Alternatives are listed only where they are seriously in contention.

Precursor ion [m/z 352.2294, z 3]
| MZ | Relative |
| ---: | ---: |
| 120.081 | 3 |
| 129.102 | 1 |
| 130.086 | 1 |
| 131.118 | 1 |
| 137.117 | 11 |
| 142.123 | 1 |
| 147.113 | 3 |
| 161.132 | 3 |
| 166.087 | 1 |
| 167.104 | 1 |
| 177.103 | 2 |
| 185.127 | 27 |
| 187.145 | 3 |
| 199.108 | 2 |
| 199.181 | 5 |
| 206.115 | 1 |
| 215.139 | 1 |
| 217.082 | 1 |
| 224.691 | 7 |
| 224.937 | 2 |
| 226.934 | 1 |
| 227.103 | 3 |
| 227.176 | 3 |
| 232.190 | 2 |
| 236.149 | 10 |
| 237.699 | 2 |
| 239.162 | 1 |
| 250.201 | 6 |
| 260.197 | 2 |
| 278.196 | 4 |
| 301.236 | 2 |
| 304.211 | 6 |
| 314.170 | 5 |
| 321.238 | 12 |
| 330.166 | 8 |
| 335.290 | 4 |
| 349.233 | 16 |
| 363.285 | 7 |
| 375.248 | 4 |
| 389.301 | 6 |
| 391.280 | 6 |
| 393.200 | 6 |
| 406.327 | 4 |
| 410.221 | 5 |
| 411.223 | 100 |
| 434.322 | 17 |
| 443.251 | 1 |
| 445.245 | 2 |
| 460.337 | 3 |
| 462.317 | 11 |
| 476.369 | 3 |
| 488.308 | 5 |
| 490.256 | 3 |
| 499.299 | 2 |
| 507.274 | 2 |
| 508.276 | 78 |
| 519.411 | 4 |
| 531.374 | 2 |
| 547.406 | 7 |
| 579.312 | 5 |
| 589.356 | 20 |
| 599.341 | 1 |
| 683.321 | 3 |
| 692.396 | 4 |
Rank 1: IK[Label:13C(6)15N(2)]IIAPPER[Label:13C(6)15N(4)]
Confidence in the match: confident, 99%
Lower-ranked matches: none found
Mods: a heavy SILAC label on K2 and a heavy SILAC label on R9; Chemical formula: C36[13C]12H85N7[15N]6O12; Monoisotopic mass: 1053.6665 Da; Precursor mass error: -0.2 ppm; Matched intensity: 59%; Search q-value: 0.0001
Assigned peaks: 185.127 -> y(1), 199.108 -> internal PE-CO, 199.181 -> internal II-CO, 206.115 -> y(3)^2, 227.103 -> internal PE, 227.176 -> internal II, 232.190 -> b(2)-H2O, 250.201 -> b(2), 314.170 -> y(2), 335.290 -> a(3), 363.285 -> b(3), 411.223 -> y(3), 434.322 -> internal K[Label:13C(6)15N(2)]IIA, 476.369 -> b(4), 508.276 -> y(4), 519.411 -> a(5), 547.406 -> b(5), 579.312 -> y(5), 692.396 -> y(6)

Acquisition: The sample was prepared from Homo sapiens. Experimental condition: strain: Jurkat T cells with heavy-labelled Raji B cells; material: PD-1-OST affinity-purified complexes from cell lysate; extract: Strep-Tactin affinity purification. Peptides were produced with trypsin as the protease. Measurements were performed with Orbitrap Fusion Lumos as the instrument. Fragment peaks have been charge-reduced to 1+ wherever their charge could be determined.